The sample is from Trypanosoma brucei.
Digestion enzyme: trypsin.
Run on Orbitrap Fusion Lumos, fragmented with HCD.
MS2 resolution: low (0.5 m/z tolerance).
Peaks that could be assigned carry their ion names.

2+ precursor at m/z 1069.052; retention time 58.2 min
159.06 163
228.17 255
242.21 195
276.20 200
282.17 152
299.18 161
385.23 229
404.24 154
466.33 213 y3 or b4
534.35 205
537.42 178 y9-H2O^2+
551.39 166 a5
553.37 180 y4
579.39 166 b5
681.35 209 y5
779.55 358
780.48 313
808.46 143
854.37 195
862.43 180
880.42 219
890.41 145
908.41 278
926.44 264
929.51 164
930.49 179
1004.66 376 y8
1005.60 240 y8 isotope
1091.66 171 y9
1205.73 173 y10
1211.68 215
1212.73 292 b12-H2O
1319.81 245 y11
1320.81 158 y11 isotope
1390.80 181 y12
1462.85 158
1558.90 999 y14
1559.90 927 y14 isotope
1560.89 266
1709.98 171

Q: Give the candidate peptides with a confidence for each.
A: FFGNLPAANNSPLLQSQYR (0.99)

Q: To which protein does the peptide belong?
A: Mitochondrial processing peptide beta subunit, putative (Tb09.160.3110, Q38F91), residues 237 to 255.

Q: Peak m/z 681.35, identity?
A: What appears at m/z 681.35 is y5, namely the last 5 residues (QSQYR), charge 1+.